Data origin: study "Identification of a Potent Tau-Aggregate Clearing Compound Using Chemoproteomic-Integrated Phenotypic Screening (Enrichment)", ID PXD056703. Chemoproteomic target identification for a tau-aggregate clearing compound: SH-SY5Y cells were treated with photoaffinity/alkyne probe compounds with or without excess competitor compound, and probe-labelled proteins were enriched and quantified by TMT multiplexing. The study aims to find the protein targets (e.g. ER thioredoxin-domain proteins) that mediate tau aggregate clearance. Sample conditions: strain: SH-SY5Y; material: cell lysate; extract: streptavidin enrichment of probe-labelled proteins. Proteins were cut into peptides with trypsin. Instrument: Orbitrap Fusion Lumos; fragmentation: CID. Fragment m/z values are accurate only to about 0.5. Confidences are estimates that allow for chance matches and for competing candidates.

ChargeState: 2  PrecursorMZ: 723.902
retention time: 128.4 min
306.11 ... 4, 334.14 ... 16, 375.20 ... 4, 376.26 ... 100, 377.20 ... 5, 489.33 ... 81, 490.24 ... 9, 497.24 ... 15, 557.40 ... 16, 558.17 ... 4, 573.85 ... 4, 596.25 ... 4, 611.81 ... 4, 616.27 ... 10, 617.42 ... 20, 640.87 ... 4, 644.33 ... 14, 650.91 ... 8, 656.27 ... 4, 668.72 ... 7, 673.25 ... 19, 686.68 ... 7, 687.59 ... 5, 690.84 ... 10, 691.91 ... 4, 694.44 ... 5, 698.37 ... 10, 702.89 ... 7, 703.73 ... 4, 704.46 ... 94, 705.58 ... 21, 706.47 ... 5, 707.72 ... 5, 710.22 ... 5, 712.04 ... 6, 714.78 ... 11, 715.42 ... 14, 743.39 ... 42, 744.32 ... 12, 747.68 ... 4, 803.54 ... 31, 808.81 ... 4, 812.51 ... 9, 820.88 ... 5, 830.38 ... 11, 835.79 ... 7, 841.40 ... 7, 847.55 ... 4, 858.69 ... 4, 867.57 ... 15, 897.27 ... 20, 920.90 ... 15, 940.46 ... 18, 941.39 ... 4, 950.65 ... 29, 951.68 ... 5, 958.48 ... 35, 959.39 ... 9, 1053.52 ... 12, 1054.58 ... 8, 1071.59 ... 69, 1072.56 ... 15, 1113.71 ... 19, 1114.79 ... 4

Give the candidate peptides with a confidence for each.
FWYFVSQLK[+229.1629] (near certain, 99%)

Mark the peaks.
376.26 -> y1, 489.33 -> y2, 617.42 -> y3, 704.46 -> y4, 803.54 -> y5, 950.65 -> y6, 1113.71 -> y7, 557.40 -> y7 2+, 334.14 -> b2, 497.24 -> b3, 644.33 -> b4, 743.39 -> b5, 830.38 -> b6, 958.48 -> b7, 1071.59 -> b8, 940.46 -> b7-H2O, 1053.52 -> b8-H2O, 306.11 -> a2, 616.27 -> a4, 714.78 -> parent-H2O 2+, 377.20 -> y1 M+1, 490.24 -> y2 M+1, 705.58 -> y4 M+1, 744.32 -> b5 M+1, 951.68 -> y6 M+1, 959.39 -> b7 M+1, 1054.58 -> b8-H2O M+1, 1072.56 -> b8 M+1, 1114.79 -> y7 M+1

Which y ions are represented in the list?
y1, y2, y3, y4, y5, y6 and y7.

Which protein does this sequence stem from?
Large ribosomal subunit protein eL20 (RPL18A, Q02543), residues 44 to 52.